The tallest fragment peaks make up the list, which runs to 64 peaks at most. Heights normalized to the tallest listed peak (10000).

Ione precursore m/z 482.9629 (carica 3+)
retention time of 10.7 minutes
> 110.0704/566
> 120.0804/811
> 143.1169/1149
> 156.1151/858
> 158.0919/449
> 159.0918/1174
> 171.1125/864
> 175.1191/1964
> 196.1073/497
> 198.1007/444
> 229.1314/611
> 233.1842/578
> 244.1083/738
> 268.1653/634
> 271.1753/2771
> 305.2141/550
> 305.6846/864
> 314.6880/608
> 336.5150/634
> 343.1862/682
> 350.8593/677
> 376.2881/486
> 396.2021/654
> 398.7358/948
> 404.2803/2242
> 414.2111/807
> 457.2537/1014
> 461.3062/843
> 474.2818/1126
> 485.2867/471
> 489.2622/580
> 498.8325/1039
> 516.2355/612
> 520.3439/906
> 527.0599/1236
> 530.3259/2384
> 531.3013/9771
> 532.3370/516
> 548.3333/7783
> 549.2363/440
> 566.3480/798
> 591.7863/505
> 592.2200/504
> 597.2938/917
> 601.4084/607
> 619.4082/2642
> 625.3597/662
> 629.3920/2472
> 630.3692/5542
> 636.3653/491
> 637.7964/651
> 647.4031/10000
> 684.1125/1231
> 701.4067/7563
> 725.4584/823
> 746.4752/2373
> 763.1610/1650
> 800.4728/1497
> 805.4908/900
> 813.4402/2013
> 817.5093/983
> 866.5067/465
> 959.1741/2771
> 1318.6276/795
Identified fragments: 175.1191: y1; 474.2818: y3; 531.3013: y4; 630.3692: y5; 701.4067: y6; 800.4728: y7; 404.2803: b1; 461.3062: b2; 548.3333: b3; 647.4031: b4; 746.4752: b5; 817.5093: b6; 158.0919: y1-NH3; 271.1753: y2-NH3; 457.2537: y3-NH3; 229.1314: y3-NH3 2+; 530.3259: b3-H2O; 629.3920: b4-H2O; 376.2881: a1; 520.3439: a3; 619.4082: a4; 143.1169: internal-VA-CO; 171.1125: internal-VA; 244.1083: internal-GW; 414.2111: internal-AVGW; 159.0918: Imm-W; 305.2141: cleaved tag
Interpretation: (+304.21)-VGSVVAVGWIR
Assignment confidence: 99%
Other candidates: none
Molecular formula: C61[13C]7H112N16[15N]2O16
Calculated monoisotopic mass: 1445.8679 Da
Precursor mass error: -0.7 ppm
Matched intensity: 70%
Bonds covered: 9 of 10
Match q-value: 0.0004
Precursor neutral mass: 1445.867 Da

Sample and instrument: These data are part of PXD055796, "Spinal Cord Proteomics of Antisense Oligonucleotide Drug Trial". The sample originates from Homo sapiens. Sample conditions: run type: fraction series; material: spinal cord tissue; extract: high-pH reversed-phase peptide fraction; fraction: 28. Proteins were cut into peptides with trypsin. Instrument: Orbitrap Astral, HCD.